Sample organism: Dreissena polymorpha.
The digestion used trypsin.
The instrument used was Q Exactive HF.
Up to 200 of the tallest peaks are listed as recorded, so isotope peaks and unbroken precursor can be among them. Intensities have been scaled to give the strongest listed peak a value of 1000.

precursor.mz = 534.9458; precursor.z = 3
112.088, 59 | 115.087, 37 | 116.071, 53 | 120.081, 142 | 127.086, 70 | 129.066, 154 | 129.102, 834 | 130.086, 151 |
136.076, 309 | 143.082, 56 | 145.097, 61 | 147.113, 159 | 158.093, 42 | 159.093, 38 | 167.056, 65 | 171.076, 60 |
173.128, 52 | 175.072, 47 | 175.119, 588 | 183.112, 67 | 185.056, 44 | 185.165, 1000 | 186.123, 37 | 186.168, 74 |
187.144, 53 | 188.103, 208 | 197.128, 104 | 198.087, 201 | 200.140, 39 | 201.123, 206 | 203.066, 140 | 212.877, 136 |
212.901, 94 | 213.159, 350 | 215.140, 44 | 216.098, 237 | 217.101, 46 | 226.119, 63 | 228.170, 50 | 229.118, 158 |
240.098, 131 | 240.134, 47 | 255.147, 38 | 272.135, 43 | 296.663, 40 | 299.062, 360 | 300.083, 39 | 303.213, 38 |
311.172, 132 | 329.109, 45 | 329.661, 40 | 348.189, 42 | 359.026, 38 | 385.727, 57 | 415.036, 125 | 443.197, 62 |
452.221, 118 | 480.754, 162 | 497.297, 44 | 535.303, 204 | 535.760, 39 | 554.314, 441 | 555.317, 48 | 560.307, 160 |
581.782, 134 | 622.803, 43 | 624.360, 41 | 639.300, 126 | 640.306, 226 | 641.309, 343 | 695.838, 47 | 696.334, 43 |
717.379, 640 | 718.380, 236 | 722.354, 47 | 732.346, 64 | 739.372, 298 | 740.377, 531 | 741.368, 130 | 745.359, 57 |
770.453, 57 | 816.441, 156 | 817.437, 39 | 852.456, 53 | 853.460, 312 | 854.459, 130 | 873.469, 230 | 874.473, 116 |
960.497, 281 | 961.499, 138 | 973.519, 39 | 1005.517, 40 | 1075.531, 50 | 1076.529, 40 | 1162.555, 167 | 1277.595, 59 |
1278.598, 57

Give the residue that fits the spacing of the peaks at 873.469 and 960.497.
The separation is 87.028, consistent with serine (S) at residue mass 87.032.

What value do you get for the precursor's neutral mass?
Using (m/z − 1.00728) × 3, the mass is 1601.816 Da.

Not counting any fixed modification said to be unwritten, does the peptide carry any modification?
No, there is none to report.

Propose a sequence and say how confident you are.
1. IVLDSDSGVYGGHKR | near certain

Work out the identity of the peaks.
y1 at 175.119 | y2 at 303.213 | y4 at 497.297 | y5 at 554.314 | y6 at 717.379 | y7 at 816.441 | y8 at 873.469 | y9 at 960.497 | y9^2 at 480.754 | y10 at 1075.531 | y11 at 1162.555 | y11^2 at 581.782 | y12 at 1277.595 | y12^2 at 639.300 | y13^2 at 695.838 | b2 at 213.159 | y1-NH3 at 158.093 | a2 at 185.165 | immonium R-NH3 at 112.088 | immonium Y at 136.076 | a2+i at 186.168 | y5+i at 555.317 | y13^2+i at 696.334 | y6+i at 718.380 | y7+i at 817.437 | y8+i at 874.473 | y9+i at 961.499 | y10+i at 1076.529 | y12+i at 1278.598

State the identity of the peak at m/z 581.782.
The m/z 581.782 peak is y11^2, meaning the last 11 residues (SDSGVYGGHKR), charge 2+.